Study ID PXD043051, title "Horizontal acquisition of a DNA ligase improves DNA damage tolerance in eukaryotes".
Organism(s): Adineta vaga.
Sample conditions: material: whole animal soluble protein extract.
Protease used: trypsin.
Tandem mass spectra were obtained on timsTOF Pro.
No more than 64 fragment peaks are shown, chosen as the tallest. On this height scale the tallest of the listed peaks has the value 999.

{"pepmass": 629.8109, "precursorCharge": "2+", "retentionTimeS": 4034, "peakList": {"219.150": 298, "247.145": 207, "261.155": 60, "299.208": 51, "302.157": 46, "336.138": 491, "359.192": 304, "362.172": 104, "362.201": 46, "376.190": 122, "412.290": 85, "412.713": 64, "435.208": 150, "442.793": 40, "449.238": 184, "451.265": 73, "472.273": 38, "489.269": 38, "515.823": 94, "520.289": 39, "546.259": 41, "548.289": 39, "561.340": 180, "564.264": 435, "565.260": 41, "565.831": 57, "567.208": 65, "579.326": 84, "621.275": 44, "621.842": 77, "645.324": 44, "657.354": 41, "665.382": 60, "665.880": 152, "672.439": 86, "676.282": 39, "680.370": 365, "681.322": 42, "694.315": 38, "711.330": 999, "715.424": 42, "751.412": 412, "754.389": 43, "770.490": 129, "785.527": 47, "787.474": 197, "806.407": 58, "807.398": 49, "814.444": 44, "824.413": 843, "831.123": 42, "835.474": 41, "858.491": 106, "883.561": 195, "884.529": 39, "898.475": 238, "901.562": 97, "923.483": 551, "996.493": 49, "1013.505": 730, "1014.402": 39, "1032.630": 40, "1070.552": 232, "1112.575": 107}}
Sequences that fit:
1. GMFVIFDSTNK, probability 99%
Mods: none; Formula: C57H87N13O17S; Calculated monoisotopic mass: 1257.6064 Da; Precursor mass error: +0.7 ppm; Explained intensity: 50%; Bond coverage: 8 of 10; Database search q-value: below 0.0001; Observed mass: 1257.607 Da
Identified fragments:
  219.150 internal-FV-CO
  247.145 internal-FV
  261.155 y2
  336.138 b3
  362.201 y3
  376.190 internal-IFD
  412.713 y7 2+
  435.208 b4
  449.238 y4
  546.259 y5-H2O
  548.289 b5
  564.264 y5
  694.315 y6-NH3
  711.330 y6
  806.407 y7-H2O
  807.398 y7-NH3
  824.413 y7
  923.483 y8
  1070.552 y9